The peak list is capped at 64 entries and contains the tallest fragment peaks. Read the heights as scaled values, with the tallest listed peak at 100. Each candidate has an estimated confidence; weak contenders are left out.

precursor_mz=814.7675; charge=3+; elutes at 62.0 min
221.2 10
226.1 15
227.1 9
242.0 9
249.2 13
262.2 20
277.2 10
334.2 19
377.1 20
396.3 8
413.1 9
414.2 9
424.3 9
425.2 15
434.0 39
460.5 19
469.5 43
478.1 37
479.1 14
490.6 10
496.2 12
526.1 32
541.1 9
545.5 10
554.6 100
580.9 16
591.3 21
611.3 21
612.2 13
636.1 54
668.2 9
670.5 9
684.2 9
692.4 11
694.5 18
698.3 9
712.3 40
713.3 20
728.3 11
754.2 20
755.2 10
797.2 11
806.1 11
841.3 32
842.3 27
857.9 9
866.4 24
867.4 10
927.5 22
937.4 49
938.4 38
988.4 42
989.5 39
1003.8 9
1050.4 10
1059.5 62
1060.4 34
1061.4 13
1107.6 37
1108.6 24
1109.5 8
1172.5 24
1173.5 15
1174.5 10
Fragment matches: y_2 +DK at 262.2 | y_3 +D at 377.1 | y_4 +T at 478.1 | y_5 +L at 591.3 | y_6 +Y at 754.2 | y_7 +S at 841.3 | y_8 +F at 988.4 | y_9 +A at 1059.5 | y_10 +L at 1172.5 | y_11 2+ +Y at 668.2 | b_3 +K[+70.0419]II at 425.2 | b_4 +A at 496.2 | b_5 +D at 611.3 | b_6 +T at 712.3 | b_8 +PG at 866.4 | b_8 2+ at 434.0 | b_9 +A at 937.4 | b_9 2+ at 469.5 | b_10 +I at 1050.4 | b_10 2+ at 526.1 | b_11 +G at 1107.6 | b_11 2+ at 554.6 | b_12 2+ +Y at 636.1 | b_13 2+ +L at 692.4 | b_14 2+ +A at 728.3 | y_4 isotope at 479.1 | b_6 isotope at 713.3 | y_6 isotope at 755.2 | b_8 isotope at 867.4 | b_9 isotope at 938.4 | y_9 isotope at 1060.4 | b_11 isotope at 1108.6 | y_10 isotope at 1173.5
Matches:
1. K[+70.0419]IIADTPGAIGYLAFSYLTDDK, 70%
Measured neutral mass: 2441.281 Da

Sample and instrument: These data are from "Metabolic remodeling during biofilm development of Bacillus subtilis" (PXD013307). Source species: Bacillus subtilis subsp. subtilis NCIB 3610 = ATCC 6051 = DSM 10. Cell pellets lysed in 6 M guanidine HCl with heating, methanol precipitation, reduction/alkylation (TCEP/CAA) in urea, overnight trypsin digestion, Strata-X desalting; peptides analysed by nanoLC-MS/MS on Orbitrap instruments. Experimental condition: strain: NCIB 3610; material: pellicle biofilm cells; time: 28 h. Proteolysis: trypsin. Spectra were acquired by HCD fragmentation. The fragment scans are low resolution (about ±0.5 m/z).